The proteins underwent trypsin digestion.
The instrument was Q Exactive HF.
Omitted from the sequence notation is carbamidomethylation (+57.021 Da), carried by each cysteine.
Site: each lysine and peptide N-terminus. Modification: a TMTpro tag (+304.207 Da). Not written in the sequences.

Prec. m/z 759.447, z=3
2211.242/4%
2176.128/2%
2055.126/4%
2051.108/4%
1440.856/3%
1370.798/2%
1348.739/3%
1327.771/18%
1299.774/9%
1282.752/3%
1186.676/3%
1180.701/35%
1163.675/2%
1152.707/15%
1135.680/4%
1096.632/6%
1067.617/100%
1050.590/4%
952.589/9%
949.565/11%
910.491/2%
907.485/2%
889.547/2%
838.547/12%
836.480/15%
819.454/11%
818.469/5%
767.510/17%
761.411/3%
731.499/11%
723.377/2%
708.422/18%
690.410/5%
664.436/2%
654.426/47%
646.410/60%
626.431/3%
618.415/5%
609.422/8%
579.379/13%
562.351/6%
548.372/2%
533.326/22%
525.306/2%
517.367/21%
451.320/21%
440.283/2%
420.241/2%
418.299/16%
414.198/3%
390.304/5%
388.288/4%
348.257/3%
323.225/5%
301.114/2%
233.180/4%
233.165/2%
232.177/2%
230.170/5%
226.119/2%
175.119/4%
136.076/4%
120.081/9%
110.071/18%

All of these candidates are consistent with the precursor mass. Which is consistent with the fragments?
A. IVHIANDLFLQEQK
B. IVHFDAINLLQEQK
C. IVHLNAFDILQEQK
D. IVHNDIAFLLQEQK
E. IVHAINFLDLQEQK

Answer: A (IVHIANDLFLQEQK). Count the b and y ions that match: 16 for A, 10 for B, 12 for C, 11 for D and 12 for E.

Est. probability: 0.99
Fragment matches:
b7	1067.617
b3	654.426
b8	1180.701
y1	451.320
b2	517.367
imm H	110.071
b9	1327.771
y3	708.422
b4	767.510
b1	418.299
y4	836.480
a8	1152.707
y2	579.379
b5	838.547
y5	949.565
y4-NH3	819.454
a9	1299.774
imm F	120.081
b6	952.589
y2-NH3	562.351
y6	1096.632
y4-H2O	818.469
y3-H2O	690.410
a1	390.304
b7-NH3	1050.590
b10	1440.856
a3	626.431
int. IAND	414.198
b8-NH3	1163.675
int. AND	301.114
b7-H2O²⁺	525.306